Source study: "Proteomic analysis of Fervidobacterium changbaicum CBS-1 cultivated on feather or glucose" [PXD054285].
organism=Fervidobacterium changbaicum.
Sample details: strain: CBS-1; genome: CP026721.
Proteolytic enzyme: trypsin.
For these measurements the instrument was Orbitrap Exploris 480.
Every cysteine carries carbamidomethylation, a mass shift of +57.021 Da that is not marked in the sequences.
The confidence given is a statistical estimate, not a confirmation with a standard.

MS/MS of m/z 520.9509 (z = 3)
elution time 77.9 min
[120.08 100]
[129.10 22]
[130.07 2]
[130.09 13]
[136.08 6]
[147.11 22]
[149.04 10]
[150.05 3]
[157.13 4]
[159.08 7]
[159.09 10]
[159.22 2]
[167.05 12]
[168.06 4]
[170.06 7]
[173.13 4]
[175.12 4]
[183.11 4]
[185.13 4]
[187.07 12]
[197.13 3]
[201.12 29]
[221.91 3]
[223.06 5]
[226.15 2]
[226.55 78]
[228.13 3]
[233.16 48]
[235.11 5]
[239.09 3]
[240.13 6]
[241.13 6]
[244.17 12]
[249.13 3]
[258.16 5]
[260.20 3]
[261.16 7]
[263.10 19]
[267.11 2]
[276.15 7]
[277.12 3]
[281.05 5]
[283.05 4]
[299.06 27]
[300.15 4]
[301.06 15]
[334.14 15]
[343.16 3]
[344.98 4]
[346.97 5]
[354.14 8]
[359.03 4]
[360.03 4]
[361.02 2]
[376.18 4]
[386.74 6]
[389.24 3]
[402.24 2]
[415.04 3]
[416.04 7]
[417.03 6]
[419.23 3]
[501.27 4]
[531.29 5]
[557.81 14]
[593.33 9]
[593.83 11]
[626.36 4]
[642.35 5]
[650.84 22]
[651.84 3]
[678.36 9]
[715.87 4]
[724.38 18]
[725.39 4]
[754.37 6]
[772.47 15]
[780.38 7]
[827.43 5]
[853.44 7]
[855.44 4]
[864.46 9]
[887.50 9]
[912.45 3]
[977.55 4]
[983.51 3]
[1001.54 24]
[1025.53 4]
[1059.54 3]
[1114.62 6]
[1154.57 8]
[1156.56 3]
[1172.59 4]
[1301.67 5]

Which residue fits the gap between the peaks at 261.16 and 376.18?
That is a gap of 115.02, so it matches aspartate (D) (residue mass 115.03).

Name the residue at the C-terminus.
It is lysine (K).

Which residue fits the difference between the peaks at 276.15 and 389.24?
They sit 113.09 apart, and that matches leucine or isoleucine (L/I) (residue mass 113.08).

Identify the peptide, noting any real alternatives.
IFDALNDIRNLEK, probability 0.99

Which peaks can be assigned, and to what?
120.08 [immonium F] | 233.16 [a_2] | 1001.54 [y_8] | 650.84 [y_11++] | 129.10 [y_1-H2O] | 147.11 [y_1] | 724.38 [y_12++] | 772.47 [y_6] | 334.14 [internal FDA] | 557.81 [y_9++] | 130.09 [y_1-NH3] | 593.83 [y_10++ isotope] | 887.50 [y_7] | 593.33 [y_10++] | 276.15 [y_2] | 261.16 [b_2] | 386.74 [y_6++] | 1114.62 [y_9] | 642.35 [y_5-NH3] | 501.27 [y_8++] | 376.18 [b_3] | 715.87 [y_12-NH3++] | 1172.59 [b_10] | 300.15 [internal DAL] | 983.51 [y_8-H2O] | 343.16 [internal LND] | 389.24 [y_3] | 130.07 [y_2-NH3++]

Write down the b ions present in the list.
b2, b3 and b10.

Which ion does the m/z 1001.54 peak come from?
The m/z 1001.54 peak is y_8, meaning the last 8 residues (NDIRNLEK), charge 1+.